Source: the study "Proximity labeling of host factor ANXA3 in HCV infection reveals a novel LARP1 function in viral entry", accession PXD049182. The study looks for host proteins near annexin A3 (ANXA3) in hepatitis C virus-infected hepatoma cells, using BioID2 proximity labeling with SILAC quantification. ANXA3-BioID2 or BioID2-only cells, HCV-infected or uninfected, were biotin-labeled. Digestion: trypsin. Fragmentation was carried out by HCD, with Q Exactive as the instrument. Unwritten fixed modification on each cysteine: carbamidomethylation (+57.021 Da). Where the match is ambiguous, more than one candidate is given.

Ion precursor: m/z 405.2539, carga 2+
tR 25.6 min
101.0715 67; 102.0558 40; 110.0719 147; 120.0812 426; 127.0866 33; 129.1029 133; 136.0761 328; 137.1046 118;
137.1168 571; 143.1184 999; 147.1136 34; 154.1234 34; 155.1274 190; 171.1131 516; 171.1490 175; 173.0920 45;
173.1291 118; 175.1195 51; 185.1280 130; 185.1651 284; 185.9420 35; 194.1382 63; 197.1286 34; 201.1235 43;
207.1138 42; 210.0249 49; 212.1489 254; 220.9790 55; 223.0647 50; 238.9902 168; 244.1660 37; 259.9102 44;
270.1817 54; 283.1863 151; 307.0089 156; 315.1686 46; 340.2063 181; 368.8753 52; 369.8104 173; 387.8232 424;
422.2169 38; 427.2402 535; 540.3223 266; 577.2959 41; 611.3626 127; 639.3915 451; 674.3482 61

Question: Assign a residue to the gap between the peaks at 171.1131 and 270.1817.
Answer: The residue matching the gap of 99.0686 is valine (V), residue mass 99.0684.

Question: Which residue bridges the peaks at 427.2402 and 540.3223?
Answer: Here the gap is 113.0821, a match for leucine or isoleucine (L/I) with its residue mass of 113.0841.

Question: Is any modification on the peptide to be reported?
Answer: Yes, specifically a heavy SILAC label on K9.

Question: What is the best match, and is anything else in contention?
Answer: AVVISGAGK(+8.01) - 99%

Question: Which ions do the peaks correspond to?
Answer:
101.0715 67 ?; 102.0558 40 ?; 110.0719 147 ?; 120.0812 426 ?; 127.0866 33 ?; 129.1029 133 ?; 136.0761 328 ?; 137.1046 118 ?;
137.1168 571 y1-H2O; 143.1184 999 a2; 147.1136 34 ?; 154.1234 34 ?; 155.1274 190 y1; 171.1131 516 b2; 171.1490 175 ?; 173.0920 45 ?;
173.1291 118 int. IS-CO; 175.1195 51 ?; 185.1280 130 ?; 185.1651 284 ?; 185.9420 35 ?; 194.1382 63 y2-H2O; 197.1286 34 ?; 201.1235 43 int. IS;
207.1138 42 ?; 210.0249 49 ?; 212.1489 254 y2; 220.9790 55 ?; 223.0647 50 ?; 238.9902 168 ?; 244.1660 37 ?; 259.9102 44 ?;
270.1817 54 b3; 283.1863 151 y3; 307.0089 156 ?; 315.1686 46 ?; 340.2063 181 y4; 368.8753 52 ?; 369.8104 173 ?; 387.8232 424 ?;
422.2169 38 ?; 427.2402 535 y5; 540.3223 266 y6; 577.2959 41 ?; 611.3626 127 ?; 639.3915 451 y7; 674.3482 61 ?